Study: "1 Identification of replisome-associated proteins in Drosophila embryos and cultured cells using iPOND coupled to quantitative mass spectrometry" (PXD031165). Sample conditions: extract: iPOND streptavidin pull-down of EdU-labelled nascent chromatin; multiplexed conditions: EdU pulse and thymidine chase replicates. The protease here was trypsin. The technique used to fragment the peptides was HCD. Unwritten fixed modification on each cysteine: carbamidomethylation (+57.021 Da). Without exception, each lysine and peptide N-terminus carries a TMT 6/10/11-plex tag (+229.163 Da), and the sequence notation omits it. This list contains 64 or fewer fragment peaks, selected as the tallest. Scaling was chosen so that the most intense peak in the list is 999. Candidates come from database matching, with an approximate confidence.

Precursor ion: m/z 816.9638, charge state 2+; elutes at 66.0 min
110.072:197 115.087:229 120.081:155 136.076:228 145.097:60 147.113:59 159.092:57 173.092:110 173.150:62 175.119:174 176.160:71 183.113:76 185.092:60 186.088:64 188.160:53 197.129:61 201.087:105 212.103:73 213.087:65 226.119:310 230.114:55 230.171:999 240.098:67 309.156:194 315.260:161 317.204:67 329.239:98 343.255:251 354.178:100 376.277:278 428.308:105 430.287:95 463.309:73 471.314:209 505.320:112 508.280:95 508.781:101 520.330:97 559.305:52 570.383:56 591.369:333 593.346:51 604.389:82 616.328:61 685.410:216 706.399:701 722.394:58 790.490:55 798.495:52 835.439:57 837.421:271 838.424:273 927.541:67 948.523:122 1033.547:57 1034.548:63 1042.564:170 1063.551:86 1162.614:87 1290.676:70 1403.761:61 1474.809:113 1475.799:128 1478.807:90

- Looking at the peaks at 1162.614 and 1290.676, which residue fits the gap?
  The observed gap, 128.062, agrees with the residue mass of glutamine (Q), 128.059.

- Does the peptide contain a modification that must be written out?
  No modification to report.

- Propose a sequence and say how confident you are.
  IQVDLEDAGSK
Conf.: very strong
Lower-ranked matches: none

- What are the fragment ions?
  cleaved tag: 230.171
a1: 315.260
b1: 343.255
y1: 376.277
y2: 463.309
b2: 471.314
y3: 520.330
b3: 570.383
y4: 591.369
b4: 685.410
y5: 706.399
b5: 798.495
y6: 835.439
b6: 927.541
y7: 948.523
b7: 1042.564
y8: 1063.551
y9: 1162.614
y10: 1290.676

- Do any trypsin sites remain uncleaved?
  No site was missed.